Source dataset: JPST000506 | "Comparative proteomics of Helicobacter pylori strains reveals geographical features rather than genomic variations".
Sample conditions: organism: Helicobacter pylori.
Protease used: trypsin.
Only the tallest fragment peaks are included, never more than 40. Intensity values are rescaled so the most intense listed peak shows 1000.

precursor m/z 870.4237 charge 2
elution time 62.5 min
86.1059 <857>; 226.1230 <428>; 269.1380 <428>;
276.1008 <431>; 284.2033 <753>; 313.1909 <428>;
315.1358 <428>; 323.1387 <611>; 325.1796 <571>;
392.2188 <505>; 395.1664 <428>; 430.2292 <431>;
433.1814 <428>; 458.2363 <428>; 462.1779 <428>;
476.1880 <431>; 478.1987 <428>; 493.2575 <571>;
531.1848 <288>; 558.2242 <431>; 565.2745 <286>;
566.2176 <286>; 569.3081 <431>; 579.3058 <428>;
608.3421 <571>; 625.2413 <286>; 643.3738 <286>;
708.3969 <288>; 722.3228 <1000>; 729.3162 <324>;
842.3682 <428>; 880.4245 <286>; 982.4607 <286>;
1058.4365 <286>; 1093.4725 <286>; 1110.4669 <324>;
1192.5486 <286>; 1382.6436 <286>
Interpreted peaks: 722.32 -> y7 | 284.20 -> b3 | 493.26 -> y5 | 392.22 -> y4 | 982.46 -> y9 | 1093.47 -> y10-NH3
Top hit: GLLAQM[+15.9949]QLFNDTSSAK
Confidence: 90%
Modified residues: oxidation on M6; Monoisotopic mass: 1738.8560 Da; Precursor mass error: -13.3 ppm; Matched intensity: 21%; Neutral mass: 1738.833 Da